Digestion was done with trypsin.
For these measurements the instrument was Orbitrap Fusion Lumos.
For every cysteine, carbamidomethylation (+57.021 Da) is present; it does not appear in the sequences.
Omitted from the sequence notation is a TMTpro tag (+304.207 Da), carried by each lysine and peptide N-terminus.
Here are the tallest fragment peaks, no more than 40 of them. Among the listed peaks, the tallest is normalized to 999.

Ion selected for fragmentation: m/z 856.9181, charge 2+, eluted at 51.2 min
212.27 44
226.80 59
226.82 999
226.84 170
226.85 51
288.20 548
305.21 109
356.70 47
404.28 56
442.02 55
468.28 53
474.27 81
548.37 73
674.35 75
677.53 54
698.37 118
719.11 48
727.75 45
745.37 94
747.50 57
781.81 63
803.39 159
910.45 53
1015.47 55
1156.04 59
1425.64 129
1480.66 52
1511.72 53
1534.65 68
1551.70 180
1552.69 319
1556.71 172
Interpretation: YETPDEAEADIR (confidence 99%)
Molecular formula: C67[13C]7H114N16[15N]2O28
Precursor mass error: -0.5 ppm
Intensity explained: 33%
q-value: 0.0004
Neutral mass: 1711.822 Da
Order taken from the database: E2-T3, P4-D5, A7-E8, A9-D10, I11-R12
Annotated peaks: 288.20: y2 | 474.27: y4 | 674.35: y6 | 803.39: y7 | 1015.47: y9 | 468.28: b1 | 698.37: b3 | 910.45: b5 | 1425.64: b10 | 305.21: whole tag